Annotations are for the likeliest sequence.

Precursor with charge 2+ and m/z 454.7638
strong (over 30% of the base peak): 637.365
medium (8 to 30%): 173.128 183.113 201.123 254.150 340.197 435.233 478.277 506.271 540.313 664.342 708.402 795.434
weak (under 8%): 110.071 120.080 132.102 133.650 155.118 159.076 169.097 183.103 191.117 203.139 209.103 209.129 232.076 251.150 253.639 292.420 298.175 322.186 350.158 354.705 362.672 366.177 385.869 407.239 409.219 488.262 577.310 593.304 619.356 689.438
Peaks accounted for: 132.102 y1 +L, 203.139 y2 +A, 340.197 y3 +H, 540.313 y5 +SL, 637.365 y6 +P, 708.402 y7 +A, 354.705 y7++, 795.434 y8 +S, 201.123 b2 +LS, 322.186 y3-H2O, 619.356 y6-H2O, 183.113 b2-H2O, 254.150 b3-H2O, 173.128 a2, 159.076 internal SA, 169.097 internal AP, 209.103 internal HA, 251.150 internal LH, 298.175 internal PSL, 409.219 internal SLHA, 435.233 internal PSLH, 506.271 internal PSLHA, 110.071 imm H
Candidates, best first:
* LSAPSLHAL - 0.99
Theoretical neutral mass: 907.5127 Da
Mass error: +0.4 ppm
Species: Homo sapiens
Observed mass: 907.513 Da
Order taken from the database: S5-L6

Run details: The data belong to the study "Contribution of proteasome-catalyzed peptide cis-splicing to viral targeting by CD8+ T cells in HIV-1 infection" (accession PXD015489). The material is from Homo sapiens. The sample: strain: CD4.221 HLA-C*03:03 transfectant; material: B cell line cells; treatment: HIV-1 NL4-3 infection; extract: HLA class I-bound peptides (W6/32 immunoprecipitation). Enzyme: none (no digestion step). Which instrument? Orbitrap Fusion Lumos.